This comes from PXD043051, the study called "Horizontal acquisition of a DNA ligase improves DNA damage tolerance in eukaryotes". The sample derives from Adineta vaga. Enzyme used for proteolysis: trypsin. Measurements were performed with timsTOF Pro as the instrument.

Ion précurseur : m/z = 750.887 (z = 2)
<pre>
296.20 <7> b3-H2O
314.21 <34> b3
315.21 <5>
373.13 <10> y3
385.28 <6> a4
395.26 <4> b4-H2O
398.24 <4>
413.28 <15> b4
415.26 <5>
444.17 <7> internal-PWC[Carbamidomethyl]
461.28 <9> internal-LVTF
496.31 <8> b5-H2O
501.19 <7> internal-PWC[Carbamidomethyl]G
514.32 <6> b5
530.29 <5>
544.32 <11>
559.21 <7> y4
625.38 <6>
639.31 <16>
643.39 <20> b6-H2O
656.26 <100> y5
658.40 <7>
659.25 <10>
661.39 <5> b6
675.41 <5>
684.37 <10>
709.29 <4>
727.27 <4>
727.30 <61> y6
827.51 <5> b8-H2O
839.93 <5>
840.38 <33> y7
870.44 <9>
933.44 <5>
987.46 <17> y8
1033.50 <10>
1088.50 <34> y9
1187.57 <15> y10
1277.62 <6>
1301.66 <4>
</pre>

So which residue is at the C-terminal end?
H (histidine).

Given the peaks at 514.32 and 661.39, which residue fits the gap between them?
The observed gap, 147.07, agrees with the residue mass of phenylalanine (F), 147.07.

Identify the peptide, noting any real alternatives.
1) TVLVTFIAPWC[Carbamidomethyl]GH (99%)

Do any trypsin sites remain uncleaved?
Missed cleavages: none.

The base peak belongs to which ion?
At m/z 656.26: y5, corresponding to the last 5 residues (PWCGH), charge 1+.

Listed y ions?
y3, y4, y5, y6, y7, y8, y9 and y10.

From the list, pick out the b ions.
b3, b4, b5 and b6.